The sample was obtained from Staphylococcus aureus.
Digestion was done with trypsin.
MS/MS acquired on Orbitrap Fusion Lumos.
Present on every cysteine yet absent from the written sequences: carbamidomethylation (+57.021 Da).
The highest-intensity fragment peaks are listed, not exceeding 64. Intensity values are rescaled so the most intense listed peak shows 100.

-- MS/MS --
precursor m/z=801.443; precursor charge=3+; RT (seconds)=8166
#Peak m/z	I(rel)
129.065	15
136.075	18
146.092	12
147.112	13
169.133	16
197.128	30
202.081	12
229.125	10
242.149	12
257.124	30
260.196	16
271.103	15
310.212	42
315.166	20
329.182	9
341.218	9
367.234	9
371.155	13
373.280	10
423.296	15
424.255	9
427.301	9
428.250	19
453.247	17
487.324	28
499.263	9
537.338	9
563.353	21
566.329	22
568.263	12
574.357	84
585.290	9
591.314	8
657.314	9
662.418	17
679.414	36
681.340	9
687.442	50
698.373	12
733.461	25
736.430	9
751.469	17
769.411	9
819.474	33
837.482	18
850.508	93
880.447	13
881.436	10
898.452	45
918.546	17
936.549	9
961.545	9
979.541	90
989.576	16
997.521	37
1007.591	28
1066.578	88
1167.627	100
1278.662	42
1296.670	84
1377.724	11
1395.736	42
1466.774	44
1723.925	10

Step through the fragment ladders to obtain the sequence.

The precursor ion at m/z 801.443 carries charge 3+, so its neutral mass is 2401.307 Da.

The y-ion series, read from the C-terminus, with a start of 19.018 (water plus a proton):
y1 147.112: +128.094 = K
y2 260.196: +113.084 = L/I
y3 373.280: +113.084 = L/I
y4 487.324: +114.044 = N
y5 574.357: +87.033 = S
y6 687.442: +113.085 = L/I
y7 850.508: +163.066 = Y
y8 979.541: +129.033 = E
y9 1066.578: +87.037 = S
y10 1167.627: +101.049 = T
y11 1296.670: +129.043 = E
y12 1395.736: +99.066 = V
y13 1466.774: +71.038 = A
y? 1723.925: +257.151 = perhaps E + K, or R + T (order unknown)
From the end of the y ladder to the whole peptide (MH+): 678.39 = an open gap

b series, reading in from the N-terminus, initial value a proton (1.007):
b? 129.065: +128.058 = perhaps Q, or A + G (order unknown)
b? 257.124: +128.059 = Q
b? 453.247: +196.123 = perhaps P + V (order unknown)
b? 566.329: +113.082 = L/I
b? 679.414: +113.085 = L/I
b? 736.430: +57.016 = G
b? 837.482: +101.052 = T
b? 936.549: +99.067 = V
b? 1007.591: +71.042 = A

Combined: [128.058]Q[196.123]LLGTVAVETSEYLSNLLK. These steps give only the mass of each gap. L stands for leucine or isoleucine, which have the same mass.

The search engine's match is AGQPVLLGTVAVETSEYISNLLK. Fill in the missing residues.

The gap of 128.058 is AG, calculated 128.059.
The gap of 196.123 is PV, calculated 196.121.
Total: 2401.310 Da calculated, 2401.307 Da from the precursor.

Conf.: very high, 99%
Assignments:
  129.065 b2
  136.075 Imm-Y
  147.112 y1
  169.133 internal-PV-CO
  197.128 internal-PV
  202.081 internal-SN
  257.124 b3
  260.196 y2
  310.212 internal-PVL
  315.166 internal-ISN
  329.182 internal-GTVA
  341.218 internal-NLL
  373.280 y3
  423.296 internal-PVLL
  428.250 internal-ISNL
  453.247 b5
  487.324 y4
  566.329 b6
  574.357 y5
  679.414 b7
  687.442 y6
  698.373 y12++
  736.430 b8
  819.474 b9-H2O
  837.482 b9
  850.508 y7
  918.546 b10-H2O
  936.549 b10
  961.545 y8-H2O
  979.541 y8
  989.576 b11-H2O
  1007.591 b11
  1066.578 y9
  1167.627 y10
  1278.662 y11-H2O
  1296.670 y11
  1377.724 y12-H2O
  1395.736 y12
  1466.774 y13
  1723.925 y16